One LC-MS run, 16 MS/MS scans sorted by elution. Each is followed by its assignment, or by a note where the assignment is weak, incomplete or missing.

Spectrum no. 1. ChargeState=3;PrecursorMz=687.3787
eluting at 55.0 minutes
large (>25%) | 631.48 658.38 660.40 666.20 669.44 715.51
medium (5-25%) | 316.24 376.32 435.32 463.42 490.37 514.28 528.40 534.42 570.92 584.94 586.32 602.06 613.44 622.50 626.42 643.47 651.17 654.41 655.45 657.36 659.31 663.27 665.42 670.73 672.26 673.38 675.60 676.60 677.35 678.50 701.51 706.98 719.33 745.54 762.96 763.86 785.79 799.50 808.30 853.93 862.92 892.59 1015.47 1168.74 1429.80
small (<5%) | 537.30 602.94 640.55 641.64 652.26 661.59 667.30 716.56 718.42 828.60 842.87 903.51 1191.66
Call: (+229.16)-RPISADS(+27.99)AIM(+15.99)NPASK(+229.16) - 85%
Precursor mass error: +0.2 ppm
Matched intensity: 40%
Source protein: Clathrin heavy chain 1 (CLTC, Q00610)
Peaks accounted for: y4 631.48, b11^2 715.51, b10^2 658.38, b9^2 584.94, a4 655.45, y5 745.54, y2 463.42, b6^2 435.32, b8^2 528.40, y3 534.42, b4-18 665.42, y1 376.32, y6 892.59, b13^2 799.50, b9 1168.74, y4-18 613.44, y4^2 316.24, b11 1429.80, y9 1191.66

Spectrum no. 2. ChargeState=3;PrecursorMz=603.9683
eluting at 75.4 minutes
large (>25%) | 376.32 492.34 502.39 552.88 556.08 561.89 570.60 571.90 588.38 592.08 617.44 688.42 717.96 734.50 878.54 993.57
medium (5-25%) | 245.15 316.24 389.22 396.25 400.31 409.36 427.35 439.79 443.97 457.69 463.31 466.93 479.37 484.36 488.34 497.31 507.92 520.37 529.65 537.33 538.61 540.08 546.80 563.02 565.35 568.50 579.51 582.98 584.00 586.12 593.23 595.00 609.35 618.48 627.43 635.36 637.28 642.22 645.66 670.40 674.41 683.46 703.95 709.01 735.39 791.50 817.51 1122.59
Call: unidentified

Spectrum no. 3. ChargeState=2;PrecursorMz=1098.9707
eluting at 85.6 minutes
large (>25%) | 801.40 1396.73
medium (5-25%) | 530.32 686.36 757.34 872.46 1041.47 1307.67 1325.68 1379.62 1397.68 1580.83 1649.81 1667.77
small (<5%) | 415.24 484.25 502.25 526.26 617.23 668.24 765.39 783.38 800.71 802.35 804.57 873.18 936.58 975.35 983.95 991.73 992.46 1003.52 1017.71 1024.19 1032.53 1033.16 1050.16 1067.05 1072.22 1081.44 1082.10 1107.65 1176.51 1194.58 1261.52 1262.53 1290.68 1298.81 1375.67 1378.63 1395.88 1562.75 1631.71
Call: (+229.16)-LGGS(+79.97)PTNGNSMAPSSPDSDP - 90%
Precursor mass error: +1.1 ppm
Matched intensity: 83%
Peaks accounted for: b12 1396.73, y8 801.40, y7-18 686.36, y9 872.46, b11 1325.68, b11-18 1307.67, b15 1667.77, b12-17 1379.62, b15-18 1649.81, b14 1580.83, y5 530.32, b12 13C 1397.68, y6 617.23, y8-18 783.38, y4-18 415.24, y13 1261.52, b13-98 1395.88, b12-98 1298.81, b7 936.58, y10 1003.52, y8 13C 802.35, b9 1107.65, b14-18 1562.75, b10 1194.58, y13 13C 1262.53

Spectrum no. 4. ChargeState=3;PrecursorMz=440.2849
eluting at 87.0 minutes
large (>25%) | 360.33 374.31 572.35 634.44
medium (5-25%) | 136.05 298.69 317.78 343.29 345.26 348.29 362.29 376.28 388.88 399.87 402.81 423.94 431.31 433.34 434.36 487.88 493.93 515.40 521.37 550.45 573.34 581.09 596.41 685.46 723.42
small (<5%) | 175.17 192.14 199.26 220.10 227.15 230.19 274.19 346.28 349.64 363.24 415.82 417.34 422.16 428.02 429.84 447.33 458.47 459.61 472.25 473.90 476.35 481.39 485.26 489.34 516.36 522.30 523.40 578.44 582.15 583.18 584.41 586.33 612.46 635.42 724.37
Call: YK(+229.16)LLGGLAVR - 99%
Precursor mass error: -0.5 ppm
Matched intensity: 54%
Source protein: Small ribosomal subunit protein uS3 (RPS3, P23396)
Peaks accounted for: y6 572.35, b3 634.44, b4^2 374.31, b2 521.37, y5 515.40, y7^2 343.29, b5^2 402.81, y6 13C 573.34, b7^2 487.88, y8^2 399.87, y3 345.26, b3^2 317.78, y7 685.46, b6^2 431.31, b3 13C 635.42, y5 13C 516.36, y4 458.47, b8^2 523.40, y9^2 578.44, b2 13C 522.30, y1 175.17

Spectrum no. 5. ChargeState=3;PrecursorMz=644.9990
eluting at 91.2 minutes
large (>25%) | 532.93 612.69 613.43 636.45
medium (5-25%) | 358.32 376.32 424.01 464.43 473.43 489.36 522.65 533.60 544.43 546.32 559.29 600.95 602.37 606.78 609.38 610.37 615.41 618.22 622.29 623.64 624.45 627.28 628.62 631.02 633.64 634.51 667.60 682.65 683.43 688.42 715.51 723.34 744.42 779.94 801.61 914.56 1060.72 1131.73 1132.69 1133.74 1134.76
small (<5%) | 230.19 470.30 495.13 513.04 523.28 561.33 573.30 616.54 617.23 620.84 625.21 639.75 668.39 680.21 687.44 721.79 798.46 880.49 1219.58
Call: no peptide assigned

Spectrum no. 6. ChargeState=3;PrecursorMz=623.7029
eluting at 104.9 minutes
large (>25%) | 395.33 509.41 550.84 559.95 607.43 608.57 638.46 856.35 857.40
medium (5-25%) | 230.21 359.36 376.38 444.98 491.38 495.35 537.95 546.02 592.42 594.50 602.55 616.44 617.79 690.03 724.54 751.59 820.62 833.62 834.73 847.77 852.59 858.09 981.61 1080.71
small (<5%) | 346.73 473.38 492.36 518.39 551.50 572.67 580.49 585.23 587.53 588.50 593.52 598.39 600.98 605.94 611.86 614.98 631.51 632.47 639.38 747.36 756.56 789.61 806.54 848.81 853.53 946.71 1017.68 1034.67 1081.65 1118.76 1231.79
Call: (+229.16)-K(+229.16)SDVETIFS(+27.99)K(+229.16) - 90%
Precursor mass error: +0.3 ppm
Matched intensity: 62%
Source protein: RNA-binding protein Raly (RALY, Q9UKM9)
Peaks accounted for: b3^2 395.33, b6^2 559.95, y3 638.46, b5^2 509.41, b6-18^2 550.84, b7-18^2 607.43, y7 1080.71, y2 491.38, y5 852.59, y4 751.59, b8^2 690.03, precursor-18^3 617.79, b7^2 616.44, b4^2 444.98, y6 981.61, y1 376.38, y1-17 359.36, y2-18 473.38, y3 13C 639.38, b5 1017.68, b1 587.53, y7 13C 1081.65, b3 789.61, b6 1118.76, b7 1231.79, y8^2 598.39, y5 13C 853.53, y2 13C 492.36

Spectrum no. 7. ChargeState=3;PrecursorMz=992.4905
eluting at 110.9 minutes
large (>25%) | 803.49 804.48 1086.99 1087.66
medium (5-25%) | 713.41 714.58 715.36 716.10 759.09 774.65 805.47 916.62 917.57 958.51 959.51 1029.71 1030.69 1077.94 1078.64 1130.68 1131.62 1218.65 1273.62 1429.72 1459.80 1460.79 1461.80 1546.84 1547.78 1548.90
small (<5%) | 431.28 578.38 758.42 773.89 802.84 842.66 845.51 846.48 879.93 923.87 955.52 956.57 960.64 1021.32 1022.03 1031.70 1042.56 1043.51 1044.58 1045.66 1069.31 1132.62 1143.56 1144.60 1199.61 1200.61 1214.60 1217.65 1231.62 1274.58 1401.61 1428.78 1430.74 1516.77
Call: (+229.16)-EVEEELATSGGQSPTGEQ(+0.98)IPQFQQR - 90%
Precursor mass error: +4.6 ppm
Matched intensity: 44%
Source protein: Microtubule-actin cross-linking factor 1, isoforms 6/7 (MACF1, O94854)
Peaks accounted for: y6 803.49, b19^2 1086.99, b18^2 1030.69, b7 1029.71, y13^2 759.09, b8 1130.68, b12 1459.80, y7 916.62, y12^2 715.36, b6 958.51, b13 1546.84, y7 13C 917.57, y12 1429.72, b9 1217.65, y8 1045.66, y3 431.28, y16^2 879.93, y12 13C 1430.74, y4 578.38, b5 845.51, y13 1516.77, y10 1231.62

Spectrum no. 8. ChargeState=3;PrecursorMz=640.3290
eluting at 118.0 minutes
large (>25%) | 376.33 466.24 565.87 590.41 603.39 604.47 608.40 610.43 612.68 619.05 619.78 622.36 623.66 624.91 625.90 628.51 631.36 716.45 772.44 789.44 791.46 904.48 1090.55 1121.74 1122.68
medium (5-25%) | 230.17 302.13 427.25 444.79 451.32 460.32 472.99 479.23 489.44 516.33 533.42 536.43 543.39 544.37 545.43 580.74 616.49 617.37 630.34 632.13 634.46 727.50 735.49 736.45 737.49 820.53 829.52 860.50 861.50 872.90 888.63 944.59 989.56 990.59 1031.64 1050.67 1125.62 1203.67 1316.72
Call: (+229.16)-VES(+27.99)TDVSDLLHQYR - 50%; or (+229.16)-VEST(+27.99)DVSDLLHQYR - 40%
The peaks do not settle the modification site.
Source protein: Proteasome subunit beta type-8 (PSMB8, P28062)
Peaks accounted for for the leading candidate: y4 603.39, b5 789.44, b8 1090.55, y9^2 565.87, y5 716.45, y3 466.24, y10^2 623.66, b12^2 791.46, y4 13C 604.47, precursor-18^3 634.46, a6 860.50, b9 1203.67, b10 1316.72, y6 829.52, b11^2 727.50, y7 944.59, b6 888.63, y7^2 472.99, y8 1031.64, y8^2 516.33, b13^2 872.90

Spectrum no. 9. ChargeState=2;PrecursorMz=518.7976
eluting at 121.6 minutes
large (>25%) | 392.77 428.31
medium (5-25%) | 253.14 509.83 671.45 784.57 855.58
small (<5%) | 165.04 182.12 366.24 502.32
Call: (+229.16)-ELAGALAY - 90%
Precursor mass error: +0.3 ppm
Matched intensity: 33%
Source protein: Helicase-like transcription factor (HLTF, Q14527)
Peaks accounted for: b6 784.57, b7 855.58, b5 671.45, precursor-18^2 509.83, y2 253.14, y1 182.12, y3 366.24

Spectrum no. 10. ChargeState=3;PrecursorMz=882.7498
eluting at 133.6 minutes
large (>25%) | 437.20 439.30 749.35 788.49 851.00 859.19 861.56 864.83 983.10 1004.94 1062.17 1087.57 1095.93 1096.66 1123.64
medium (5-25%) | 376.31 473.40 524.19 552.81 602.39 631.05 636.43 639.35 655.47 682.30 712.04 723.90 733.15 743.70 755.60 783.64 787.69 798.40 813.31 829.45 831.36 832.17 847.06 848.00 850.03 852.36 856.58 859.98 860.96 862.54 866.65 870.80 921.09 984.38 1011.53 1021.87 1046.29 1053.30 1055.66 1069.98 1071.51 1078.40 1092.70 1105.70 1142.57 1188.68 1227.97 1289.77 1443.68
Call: (+229.16)-AAGLLGANSASFSQASGNMGTSPSSM(+15.99) - 90%
Precursor mass error: +0.4 ppm
Matched intensity: 32%
Source protein: Decreased expression in renal and prostate cancer protein (DERPC, P0CG12)
Peaks accounted for: b22-18^2 1096.66, b19^2 983.10, b15^2 788.49, y4 437.20, b21^2 1062.17, b10 1055.66, y5 524.19, b22^2 1105.70, b5 655.47, y10 984.38, b24-18^2 1188.68, y11 1071.51, b7 783.64, b16^2 832.17, y7 682.30, b12 1289.77, b11 or y12 1142.57, b20^2 1011.53, y8 813.31

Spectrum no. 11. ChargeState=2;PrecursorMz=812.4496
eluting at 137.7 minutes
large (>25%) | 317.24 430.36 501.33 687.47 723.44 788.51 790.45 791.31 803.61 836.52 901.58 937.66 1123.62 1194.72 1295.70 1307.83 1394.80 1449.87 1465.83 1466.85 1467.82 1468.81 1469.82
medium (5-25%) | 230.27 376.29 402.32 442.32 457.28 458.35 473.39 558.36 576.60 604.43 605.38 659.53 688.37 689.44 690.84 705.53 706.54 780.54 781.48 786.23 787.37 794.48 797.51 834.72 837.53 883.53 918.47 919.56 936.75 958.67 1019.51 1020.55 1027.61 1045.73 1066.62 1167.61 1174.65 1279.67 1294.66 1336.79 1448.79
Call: (+229.16)-SLAGETLGSFSGLR - 99%
Precursor mass error: +1.0 ppm
Matched intensity: 54%
Source protein: Nuclear pore complex protein Nup214 (NUP214, P35658)
Peaks accounted for: precursor-18^2 803.61, y11 1123.62, y12 1194.72, y9 937.66, b5 687.47, b6 788.51, b3 501.33, b2 430.36, y13 1307.83, y7 723.44, b13 1449.87, b1 317.24, y8 836.52, b7 901.58, b5 13C 688.37, b9 1045.73, b8 958.67, b12 1336.79, y10 1066.62, y9-18 919.56, a5 659.53, b4 558.36, y7-18 705.53, b10-18 1174.65, b9-18 1027.61, y8 13C 837.53, b7-18 883.53, a2 402.32, b11 1279.67, a3 473.39

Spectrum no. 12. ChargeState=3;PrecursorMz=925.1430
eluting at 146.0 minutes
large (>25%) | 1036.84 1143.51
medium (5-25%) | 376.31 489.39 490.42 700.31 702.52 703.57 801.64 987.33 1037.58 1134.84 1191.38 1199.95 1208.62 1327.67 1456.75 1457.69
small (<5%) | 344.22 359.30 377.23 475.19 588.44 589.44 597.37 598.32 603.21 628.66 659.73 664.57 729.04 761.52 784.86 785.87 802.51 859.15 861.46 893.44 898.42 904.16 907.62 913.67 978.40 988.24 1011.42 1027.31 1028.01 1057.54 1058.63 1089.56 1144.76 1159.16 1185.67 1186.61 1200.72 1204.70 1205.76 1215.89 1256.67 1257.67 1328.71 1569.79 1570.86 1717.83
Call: (+229.16)-NPGVGN(+0.98)GDDEAAELM(+15.99)QQVNVLK(+229.16) - 80%
Peaks accounted for: b20^2 1143.51, b18^2 1036.84, y2 489.39, y4 702.52, b21^2 1199.95, y1 376.31, y5 801.64, y4 13C 703.57, b17^2 987.33, y2 13C 490.42, b12 1327.67, b13 1456.75, y3 588.44, b1 344.22, y5 13C 802.51, b4 597.37, y1-17 359.30, y12-18 1570.86, b12 13C 1328.71, b11 1256.67, y13 1717.83, y1 13C 377.23, b14 1569.79, b10 1185.67, b13^2 729.04, y21^2 1215.89, y7 1057.54, b4 13C 598.32, b15^2 859.15, y8 1204.70, b12^2 664.57, y3 13C 589.44, y7 13C 1058.63

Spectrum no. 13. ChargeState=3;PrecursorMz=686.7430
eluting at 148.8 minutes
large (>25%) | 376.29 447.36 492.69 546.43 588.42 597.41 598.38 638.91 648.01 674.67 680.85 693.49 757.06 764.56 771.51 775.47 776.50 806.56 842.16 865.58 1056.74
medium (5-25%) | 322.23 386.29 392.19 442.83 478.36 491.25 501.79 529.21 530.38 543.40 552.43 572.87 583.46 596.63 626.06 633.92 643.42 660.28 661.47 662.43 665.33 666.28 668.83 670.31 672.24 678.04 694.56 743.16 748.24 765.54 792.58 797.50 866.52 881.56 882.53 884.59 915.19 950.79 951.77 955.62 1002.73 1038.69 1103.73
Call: (+229.16)-AASALQIATHTAFVAK(+229.16) - 99%
Precursor mass error: +1.6 ppm
Matched intensity: 60%
Source protein: Lamina-associated polypeptide 2, isoform alpha (TMPO, P42166)
Peaks accounted for: precursor-18^3 680.85, b10^2 597.41, b11^2 648.01, y5 764.56, b13^2 757.06, y2 447.36, y6 865.58, b14^2 806.56, y4 693.49, y3 546.43, b15^2 842.16, b11-18^2 638.91, b9 1056.74, y1 376.29, b6 771.51, b8 955.62, y7 1002.73, y7^2 501.79, b7 884.59, b14-18^2 797.50, b4 530.38, y6 13C 866.52, b9-18 1038.69, b8^2 478.36, b5 643.42, y8 1103.73, y8-18^2 543.40, y8^2 552.43, b5^2 322.23, y4 13C 694.56

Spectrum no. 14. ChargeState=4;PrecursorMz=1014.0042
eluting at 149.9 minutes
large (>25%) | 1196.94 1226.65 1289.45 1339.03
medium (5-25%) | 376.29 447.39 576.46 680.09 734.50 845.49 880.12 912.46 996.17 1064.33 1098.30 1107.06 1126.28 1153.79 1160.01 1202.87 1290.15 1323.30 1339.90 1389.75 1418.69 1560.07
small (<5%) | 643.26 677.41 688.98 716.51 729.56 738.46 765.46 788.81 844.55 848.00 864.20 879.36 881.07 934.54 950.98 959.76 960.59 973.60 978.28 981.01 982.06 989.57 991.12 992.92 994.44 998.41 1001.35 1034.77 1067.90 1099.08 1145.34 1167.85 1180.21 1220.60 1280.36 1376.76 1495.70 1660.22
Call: (+229.16)-IEDTIQSEMLGTQETEVEASRVPESEAEGTEAK(+229.16) via the M+1 peak - 85%; or (+229.16)-IEDTIQSEMLGTQ(+0.98)ETEVEASRVPESEAEGTEAK(+229.16) - 5%
The extra dalton could be deamidation or an isotope peak.
Matched intensity: 42%
Source protein: EH domain-binding protein 1-like protein 1 (EHBP1L1, Q8N3D4)
Peaks accounted for for the leading candidate: b22^2 1339.03, b21^2 1289.45, y2 447.39, y1 376.29, y11-18^2 680.09, y5 734.50, y6-18 845.49, y3 576.46, b10 1389.75, y11^2 688.98, y12^2 738.46, y4 677.41, y7 934.54, y11 1376.76

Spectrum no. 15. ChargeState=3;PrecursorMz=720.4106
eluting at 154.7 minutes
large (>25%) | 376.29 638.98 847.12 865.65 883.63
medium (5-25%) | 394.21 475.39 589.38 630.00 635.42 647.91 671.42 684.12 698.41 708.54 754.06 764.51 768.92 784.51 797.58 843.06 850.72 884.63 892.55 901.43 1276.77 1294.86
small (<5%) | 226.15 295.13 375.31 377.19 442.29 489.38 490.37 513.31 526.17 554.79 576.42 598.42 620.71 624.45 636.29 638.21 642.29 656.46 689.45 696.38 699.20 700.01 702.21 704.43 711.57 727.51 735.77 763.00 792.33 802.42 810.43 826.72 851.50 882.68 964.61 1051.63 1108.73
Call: (+229.16)-AIT(+27.99)IAGVPQSVTEC(+57.02)VK(+229.16) - 80%
Peaks accounted for: y9^2 638.98, b7 883.63, y1 376.29, y5 865.65, y3 635.42, b15^2 892.55, b12^2 698.41, y2 475.39, b13-18^2 754.06, y9-18^2 630.00, y4 764.51, b11^2 647.91, b7 13C 884.63, b10-18^2 589.38, b6 784.51, b14^2 843.06, b11 1294.86, b12-18^2 689.45, b10^2 598.42, b13^2 763.00, y6 964.61, b9 1108.73, b4 656.46, b9^2 554.79, y3 13C 636.29, y1 13C 377.19, b5 727.51, y7 1051.63

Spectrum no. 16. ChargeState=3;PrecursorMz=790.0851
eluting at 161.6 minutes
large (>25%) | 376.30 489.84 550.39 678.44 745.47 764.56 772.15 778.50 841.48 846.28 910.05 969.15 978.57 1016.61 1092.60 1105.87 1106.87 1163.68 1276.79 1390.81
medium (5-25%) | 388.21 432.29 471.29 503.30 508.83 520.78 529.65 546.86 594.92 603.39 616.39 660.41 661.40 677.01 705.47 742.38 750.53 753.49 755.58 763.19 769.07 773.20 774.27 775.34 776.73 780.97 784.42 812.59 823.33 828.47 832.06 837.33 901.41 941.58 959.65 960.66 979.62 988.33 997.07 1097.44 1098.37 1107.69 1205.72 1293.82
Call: (+229.16)-SEESSAQGSALFLGGNEVK(+229.16) - 55%
Peaks accounted for: y8 or b9 1092.60, y10 or b11 1276.79, y1 376.30, b10 1163.68, b18^2 997.07, precursor-18^3 784.42, b13^2 769.07, b9^2 or y8^2 546.86, y9 1205.72, y5 or y13^2 775.34, y9^2 603.39

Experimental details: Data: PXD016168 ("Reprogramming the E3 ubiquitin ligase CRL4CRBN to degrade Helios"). Sampled organism(s): Homo sapiens. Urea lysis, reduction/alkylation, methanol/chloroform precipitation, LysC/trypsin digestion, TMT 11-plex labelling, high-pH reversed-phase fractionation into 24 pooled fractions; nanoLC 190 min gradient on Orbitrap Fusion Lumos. Experimental condition: run type: fraction series; strain: Jurkat; material: cells; health: T-cell acute lymphoblastic leukemia cell line; time: 4 hours; tmt channels: vehicle (DMSO) x3, ALV1 1 µM, ALV2 1 µM; fraction: 14. Enzymatic digestion was performed using trypsin. Run on Orbitrap Fusion Lumos, fragmented with CID. Fragment tolerance: 0.5 m/z.